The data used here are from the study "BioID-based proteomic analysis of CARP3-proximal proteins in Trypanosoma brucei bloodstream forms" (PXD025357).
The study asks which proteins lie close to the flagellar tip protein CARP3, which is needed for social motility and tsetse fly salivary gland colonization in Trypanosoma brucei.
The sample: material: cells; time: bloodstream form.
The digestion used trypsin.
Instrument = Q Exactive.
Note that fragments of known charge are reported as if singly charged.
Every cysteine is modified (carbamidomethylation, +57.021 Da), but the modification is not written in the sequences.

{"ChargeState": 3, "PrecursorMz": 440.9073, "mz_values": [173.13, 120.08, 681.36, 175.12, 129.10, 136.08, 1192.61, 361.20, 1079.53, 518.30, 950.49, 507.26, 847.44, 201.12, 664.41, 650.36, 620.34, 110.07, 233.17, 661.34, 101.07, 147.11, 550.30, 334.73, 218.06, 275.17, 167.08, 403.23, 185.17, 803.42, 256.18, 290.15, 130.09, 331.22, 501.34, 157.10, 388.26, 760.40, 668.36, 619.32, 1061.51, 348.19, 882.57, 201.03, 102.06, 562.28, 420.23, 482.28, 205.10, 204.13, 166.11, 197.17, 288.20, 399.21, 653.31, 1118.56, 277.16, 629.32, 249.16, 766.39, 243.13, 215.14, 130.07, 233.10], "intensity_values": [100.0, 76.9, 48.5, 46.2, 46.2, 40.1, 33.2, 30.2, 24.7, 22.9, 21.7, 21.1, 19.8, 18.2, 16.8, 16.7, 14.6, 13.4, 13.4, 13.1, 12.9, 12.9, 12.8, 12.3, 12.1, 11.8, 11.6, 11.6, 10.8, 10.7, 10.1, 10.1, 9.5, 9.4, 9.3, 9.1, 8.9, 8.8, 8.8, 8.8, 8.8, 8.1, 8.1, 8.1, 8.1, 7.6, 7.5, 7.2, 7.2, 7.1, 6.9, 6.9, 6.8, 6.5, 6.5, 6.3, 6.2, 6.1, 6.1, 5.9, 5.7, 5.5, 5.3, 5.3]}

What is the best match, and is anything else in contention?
{"KIEFPYPDRR": "99%"}

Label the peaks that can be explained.
102.06 [imm. E], 120.08 [imm. F], 136.08 [imm. Y], 166.11 [y2++], 175.12 [y1], 331.22 [y2], 518.30 [b4], 760.40 [b6-H2O], 803.42 [y6], 950.49 [y7], 1061.51 [y8-H2O], 1079.53 [y8], 1192.61 [y9]